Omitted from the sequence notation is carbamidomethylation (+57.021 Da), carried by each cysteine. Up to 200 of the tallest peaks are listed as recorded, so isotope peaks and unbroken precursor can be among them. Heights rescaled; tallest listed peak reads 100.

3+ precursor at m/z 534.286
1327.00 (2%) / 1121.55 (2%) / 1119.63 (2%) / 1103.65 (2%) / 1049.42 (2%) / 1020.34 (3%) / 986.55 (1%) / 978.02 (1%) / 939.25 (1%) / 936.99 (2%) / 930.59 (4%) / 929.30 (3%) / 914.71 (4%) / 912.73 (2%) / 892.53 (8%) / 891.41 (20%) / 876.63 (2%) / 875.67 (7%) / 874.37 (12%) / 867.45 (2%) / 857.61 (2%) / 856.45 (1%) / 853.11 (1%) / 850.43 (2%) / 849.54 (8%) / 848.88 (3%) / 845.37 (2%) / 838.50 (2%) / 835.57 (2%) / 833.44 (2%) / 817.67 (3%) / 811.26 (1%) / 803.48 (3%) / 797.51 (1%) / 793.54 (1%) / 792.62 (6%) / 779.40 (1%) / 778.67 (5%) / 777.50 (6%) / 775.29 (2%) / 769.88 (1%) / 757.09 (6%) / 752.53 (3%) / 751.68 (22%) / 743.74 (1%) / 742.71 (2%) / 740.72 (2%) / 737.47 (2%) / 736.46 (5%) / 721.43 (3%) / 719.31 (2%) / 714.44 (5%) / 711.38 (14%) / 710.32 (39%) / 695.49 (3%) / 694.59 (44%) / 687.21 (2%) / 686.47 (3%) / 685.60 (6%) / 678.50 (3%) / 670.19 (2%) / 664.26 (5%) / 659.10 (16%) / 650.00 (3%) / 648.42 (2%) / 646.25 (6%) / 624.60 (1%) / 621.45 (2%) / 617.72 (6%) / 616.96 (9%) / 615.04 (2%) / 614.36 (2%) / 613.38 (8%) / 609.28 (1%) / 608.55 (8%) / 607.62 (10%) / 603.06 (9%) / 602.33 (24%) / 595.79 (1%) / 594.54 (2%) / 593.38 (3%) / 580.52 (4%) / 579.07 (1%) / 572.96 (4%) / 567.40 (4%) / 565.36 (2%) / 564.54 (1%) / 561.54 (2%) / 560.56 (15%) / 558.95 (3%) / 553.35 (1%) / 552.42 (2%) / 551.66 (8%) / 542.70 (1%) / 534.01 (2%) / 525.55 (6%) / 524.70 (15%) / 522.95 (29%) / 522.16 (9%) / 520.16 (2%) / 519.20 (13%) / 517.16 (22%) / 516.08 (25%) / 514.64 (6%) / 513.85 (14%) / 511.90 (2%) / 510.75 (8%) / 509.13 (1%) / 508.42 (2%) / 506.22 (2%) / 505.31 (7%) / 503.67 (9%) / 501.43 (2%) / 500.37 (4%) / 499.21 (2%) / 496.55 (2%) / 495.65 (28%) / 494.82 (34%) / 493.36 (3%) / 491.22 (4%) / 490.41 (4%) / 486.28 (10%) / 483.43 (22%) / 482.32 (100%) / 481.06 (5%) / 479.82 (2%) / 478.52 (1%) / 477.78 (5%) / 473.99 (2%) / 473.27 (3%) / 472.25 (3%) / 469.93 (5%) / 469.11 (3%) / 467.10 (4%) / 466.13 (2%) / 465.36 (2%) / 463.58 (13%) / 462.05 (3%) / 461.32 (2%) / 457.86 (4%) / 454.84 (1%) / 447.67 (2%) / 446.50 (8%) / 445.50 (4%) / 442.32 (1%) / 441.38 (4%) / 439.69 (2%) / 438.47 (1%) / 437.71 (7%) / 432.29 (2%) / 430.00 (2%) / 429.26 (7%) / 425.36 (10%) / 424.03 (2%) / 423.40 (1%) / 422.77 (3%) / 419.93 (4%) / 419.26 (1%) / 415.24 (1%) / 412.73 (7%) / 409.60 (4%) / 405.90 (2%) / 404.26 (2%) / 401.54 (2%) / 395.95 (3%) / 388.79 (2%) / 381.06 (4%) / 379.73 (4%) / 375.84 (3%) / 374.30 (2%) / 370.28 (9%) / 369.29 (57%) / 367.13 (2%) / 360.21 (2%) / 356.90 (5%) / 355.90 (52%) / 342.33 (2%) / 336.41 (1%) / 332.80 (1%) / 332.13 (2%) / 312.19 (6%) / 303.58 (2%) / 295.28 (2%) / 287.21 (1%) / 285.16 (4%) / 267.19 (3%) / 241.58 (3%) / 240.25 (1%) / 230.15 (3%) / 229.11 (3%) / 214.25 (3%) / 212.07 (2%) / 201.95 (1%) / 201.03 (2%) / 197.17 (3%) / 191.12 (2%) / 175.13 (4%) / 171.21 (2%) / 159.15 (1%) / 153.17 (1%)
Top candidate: VNALHELNPMLGHR
ID confidence: 0.99
Elemental formula: C69H113N23O19S | Calculated mass: 1599.8304 Da | Share of listed intensity explained: 46% | Bonds covered: 12 of 13 | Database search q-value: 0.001 | Protein match: Pyruvate, phosphate dikinase (Tb11.02.4150, Q385E1) | Organism: Trypanosoma brucei | Neutral mass: 1599.836 Da | Order not shown by the fragments: H5-E6
Annotation: 175.13 y1 | 214.25 b2 | 285.16 b3 | 312.19 y2 | 355.90 y6++ | 369.29 y3 | 370.28 y3 isotope | 446.50 b8++ | 463.58 y12+++ | 482.32 y4 | 483.43 y4 isotope | 494.82 b9++ | 524.70 y9-H2O++ | 560.56 b10++ | 602.33 y10++ | 613.38 y5 | 614.36 y5 isotope | 616.96 b11++ | 659.10 y11++ | 664.26 b6 | 694.59 y12++ | 710.32 y6 | 711.38 y6 isotope | 751.68 y13++ | 777.50 b7 | 891.41 b8 | 892.53 b8 isotope

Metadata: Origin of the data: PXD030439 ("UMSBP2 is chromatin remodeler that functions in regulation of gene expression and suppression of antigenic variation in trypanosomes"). Species sampled: Trypanosoma brucei. Sample conditions: material: cell lysate; treatment: affinity pull-down with TbUMSBP2 bait; extract: high-salt eluate, SDS-PAGE gel band, tryptic digest. The digest was prepared with trypsin. Measured on LTQ Orbitrap (CID). Fragment m/z values are accurate only to about 0.5.